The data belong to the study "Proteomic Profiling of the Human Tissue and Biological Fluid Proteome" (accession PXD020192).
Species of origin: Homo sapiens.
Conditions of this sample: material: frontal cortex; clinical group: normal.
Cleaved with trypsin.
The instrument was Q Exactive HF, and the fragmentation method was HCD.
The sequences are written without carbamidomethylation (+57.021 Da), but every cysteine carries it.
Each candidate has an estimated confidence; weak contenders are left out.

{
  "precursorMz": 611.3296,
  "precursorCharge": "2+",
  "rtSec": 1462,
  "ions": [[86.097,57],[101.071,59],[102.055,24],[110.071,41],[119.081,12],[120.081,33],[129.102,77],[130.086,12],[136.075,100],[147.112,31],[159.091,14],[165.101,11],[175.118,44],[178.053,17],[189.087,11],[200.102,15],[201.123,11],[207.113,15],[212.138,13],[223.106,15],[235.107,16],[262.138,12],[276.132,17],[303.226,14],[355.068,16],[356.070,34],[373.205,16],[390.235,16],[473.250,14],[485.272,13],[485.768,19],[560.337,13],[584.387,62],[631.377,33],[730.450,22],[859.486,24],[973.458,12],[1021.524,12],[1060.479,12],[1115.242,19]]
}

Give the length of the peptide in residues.
11 residues long.

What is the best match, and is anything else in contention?
YAQEVAGLKDK (confidence 99%)

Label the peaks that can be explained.
immonium L/I at 86.097; immonium Q at 101.071; immonium E at 102.055; y1-H2O at 129.102; y1-NH3 at 130.086; immonium Y at 136.075; y1 at 147.112; a2 at 207.113; b2 at 235.107; y2 at 262.138; y3-NH3 at 373.205; y3 at 390.235; y9-H2O++ at 485.272; y9-NH3++ at 485.768; y5 at 560.337; y6 at 631.377; y7 at 730.450; y8 at 859.486

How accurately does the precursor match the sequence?
The theoretical value, m/z 611.3273, yields a relative error of +3.7 ppm.